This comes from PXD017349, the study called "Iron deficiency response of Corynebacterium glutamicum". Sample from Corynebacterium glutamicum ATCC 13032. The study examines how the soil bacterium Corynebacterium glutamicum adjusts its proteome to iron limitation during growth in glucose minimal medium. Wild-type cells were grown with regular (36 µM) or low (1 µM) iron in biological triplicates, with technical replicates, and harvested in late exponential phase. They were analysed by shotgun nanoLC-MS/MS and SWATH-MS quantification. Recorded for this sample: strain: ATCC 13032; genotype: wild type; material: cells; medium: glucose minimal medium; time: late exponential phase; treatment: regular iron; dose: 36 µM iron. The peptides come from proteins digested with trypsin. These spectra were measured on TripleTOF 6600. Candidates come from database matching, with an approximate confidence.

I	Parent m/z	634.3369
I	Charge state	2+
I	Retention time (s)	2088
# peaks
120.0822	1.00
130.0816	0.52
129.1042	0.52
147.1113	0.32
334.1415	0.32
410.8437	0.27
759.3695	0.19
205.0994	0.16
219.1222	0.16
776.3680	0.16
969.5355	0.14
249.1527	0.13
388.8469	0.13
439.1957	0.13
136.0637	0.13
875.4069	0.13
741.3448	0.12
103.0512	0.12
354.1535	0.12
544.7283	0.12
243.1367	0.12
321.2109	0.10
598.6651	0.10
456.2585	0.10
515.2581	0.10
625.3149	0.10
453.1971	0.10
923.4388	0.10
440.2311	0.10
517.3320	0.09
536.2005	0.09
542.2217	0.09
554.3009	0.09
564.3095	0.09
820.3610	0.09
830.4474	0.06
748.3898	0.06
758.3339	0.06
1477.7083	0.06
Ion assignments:
- 147.11: y1 +K
- 205.10: b2 +FG
- 334.14: b3 +E
- 776.37: b7
- 923.44: b8 +F
- 129.10: y1-H2O
- 120.08: immonium F
Proposed peptide: FGEENKAFVVK (near certain)
Mods: none | Chemical formula: C59H90N14O17 | Monoisotopic mass: 1266.6608 Da | Species: Corynebacterium glutamicum | Measured neutral mass: 1266.659 Da | Residues the ladder does not order: F1-G2, E4-A7